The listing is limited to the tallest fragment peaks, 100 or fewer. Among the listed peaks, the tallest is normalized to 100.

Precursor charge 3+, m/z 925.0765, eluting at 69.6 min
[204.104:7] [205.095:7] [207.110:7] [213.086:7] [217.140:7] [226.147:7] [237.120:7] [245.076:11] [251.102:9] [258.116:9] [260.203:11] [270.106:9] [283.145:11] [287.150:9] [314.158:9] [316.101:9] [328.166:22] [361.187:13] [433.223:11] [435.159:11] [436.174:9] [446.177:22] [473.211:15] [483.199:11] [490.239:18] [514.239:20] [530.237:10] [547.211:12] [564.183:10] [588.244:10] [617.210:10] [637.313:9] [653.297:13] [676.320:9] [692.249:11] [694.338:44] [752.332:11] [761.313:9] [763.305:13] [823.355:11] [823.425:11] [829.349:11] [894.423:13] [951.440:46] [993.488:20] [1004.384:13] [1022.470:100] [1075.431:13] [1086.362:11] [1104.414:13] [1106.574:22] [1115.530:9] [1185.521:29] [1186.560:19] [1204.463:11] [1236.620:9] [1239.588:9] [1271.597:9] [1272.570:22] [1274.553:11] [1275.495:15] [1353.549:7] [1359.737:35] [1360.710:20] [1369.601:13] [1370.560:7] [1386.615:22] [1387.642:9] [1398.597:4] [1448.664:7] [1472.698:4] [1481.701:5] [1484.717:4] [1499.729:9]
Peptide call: AQQWGEEDC[+57.0215]VALNSYAGAEGFDDIK
ID confidence: confident, 99%
Next best: -
Modified residues: carbamidomethylation on C9 | Monoisotopic mass: 2772.1973 Da | Precursor mass error: +3.7 ppm | Explained intensity: 39% | Source protein: C-type lectin domain-containing protein (LOC110491340, A0A060XZ77) | Location: 125-149 | Precursor neutral mass: 2772.208 Da | Stretches of unproven order: A1-Q3, G5-E7, D8-C9, V10-A11, A18-E19, F21-K25
Annotation:
* 237.12 = y4-NH3++
* 328.17 = b3+
* 514.24 = b4+
* 637.31 = y5+
* 676.32 = y6-H2O+
* 694.34 = y6+
* 829.35 = b7+
* 894.42 = y8+
* 951.44 = y9+
* 1022.47 = y10+
* 1104.41 = b9+
* 1185.52 = y11+
* 1272.57 = y12+
* 1369.60 = b12-H2O+
* 1370.56 = b12-NH3+
* 1386.62 = y13+
* 1481.70 = y14-H2O+
* 1499.73 = y14+

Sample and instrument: The sample was obtained from Oncorhynchus mykiss. Conditions of this sample: material: posterior intestinal mucosa; treatment: mock exposure (sterile tryptic soya broth); time: 3 days post exposure; extract: FASP tryptic digest. The peptides result from digestion with trypsin. Which instrument? TripleTOF 5600.